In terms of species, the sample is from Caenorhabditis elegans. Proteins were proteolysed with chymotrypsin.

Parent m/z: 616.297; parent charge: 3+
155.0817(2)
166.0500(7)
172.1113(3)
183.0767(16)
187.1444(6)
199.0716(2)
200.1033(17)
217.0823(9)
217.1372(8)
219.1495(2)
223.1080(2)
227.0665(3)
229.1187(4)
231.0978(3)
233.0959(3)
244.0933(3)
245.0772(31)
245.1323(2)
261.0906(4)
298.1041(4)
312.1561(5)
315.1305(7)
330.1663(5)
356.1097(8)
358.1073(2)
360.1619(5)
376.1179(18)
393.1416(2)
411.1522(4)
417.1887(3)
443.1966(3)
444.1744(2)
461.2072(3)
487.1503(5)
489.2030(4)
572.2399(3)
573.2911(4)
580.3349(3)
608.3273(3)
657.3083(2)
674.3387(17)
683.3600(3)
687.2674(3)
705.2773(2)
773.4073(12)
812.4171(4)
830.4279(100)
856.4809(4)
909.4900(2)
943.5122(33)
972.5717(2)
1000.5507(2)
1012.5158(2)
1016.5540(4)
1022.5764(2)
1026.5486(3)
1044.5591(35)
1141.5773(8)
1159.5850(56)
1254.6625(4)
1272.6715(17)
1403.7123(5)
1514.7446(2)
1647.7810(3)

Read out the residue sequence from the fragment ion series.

In neutral form, the 3+ precursor at m/z 616.297 has a mass of 1845.869 Da.

Take water plus a proton (19.018) as the start and read the y series from the C-terminus:
y2 223.1080: +204.0902 = perhaps F + G (order unknown)
y4 417.1887: +194.0807 = perhaps G + H (order unknown)
y5 573.2911: +156.1024 = R
y6 674.3387: +101.0476 = T
y7 773.4073: +99.0686 = V
y8 830.4279: +57.0206 = G
y9 943.5122: +113.0843 = L/I
y10 1044.5591: +101.0469 = T
y11 1159.5850: +115.0259 = D
y12 1272.6715: +113.0865 = L/I
y13 1403.7123: +131.0408 = M
y15 1647.7810: +244.0687 = perhaps D + E, or M(+15.99) + P (order unknown)
Taking the last y ion from MH+ leaves 199.10 = perhaps A + Q (order unknown)

b fragments, read from the N-terminus, starting with one proton (1.007):
b2 200.1033: +199.0960 = perhaps A + Q (order unknown)
b3 315.1305: +115.0272 = D
b4 444.1744: +129.0439 = E

What the steps support is [gap 199.0960]DEMLDTLGVTR[gap 194.0807][gap 204.0902]; they leave the rest open. Read L as L or I.

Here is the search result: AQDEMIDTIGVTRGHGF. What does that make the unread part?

199.0960 = AQ (calculated 199.096)
194.0807 = GH (calculated 194.080)
204.0902 = GF (calculated 204.090)
Whole peptide: calculated 1845.868 Da, measured 1845.869.

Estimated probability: 0.99
Labelled peaks: 183.0767 -> b2-NH3, 199.0716 -> int DT-H2O, 200.1033 -> b2, 217.0823 -> int DT, 217.1372 -> int MI-CO, 223.1080 -> y2, 227.0665 -> int DE-H2O, 229.1187 -> int ID, 233.0959 -> int EM-CO, 244.0933 -> int QD, 245.0772 -> int DE, 245.1323 -> int MI, 261.0906 -> int EM, 298.1041 -> b3-NH3, 312.1561 -> int IDT-H2O, 315.1305 -> b3, 330.1663 -> int IDT, 358.1073 -> int DEM-H2O, 360.1619 -> int MID, 376.1179 -> int DEM, 417.1887 -> y4, 444.1744 -> b4, 461.2072 -> int MIDT, 489.2030 -> int DEMI, 573.2911 -> y5, 657.3083 -> y6-NH3, 674.3387 -> y6, 773.4073 -> y7, 812.4171 -> y8-H2O, 830.4279 -> y8, 943.5122 -> y9, 1026.5486 -> y10-H2O, 1044.5591 -> y10, 1141.5773 -> y11-H2O, 1159.5850 -> y11, 1254.6625 -> y12-H2O, 1272.6715 -> y12, 1403.7123 -> y13, 1514.7446 -> y14-H2O, 1647.7810 -> y15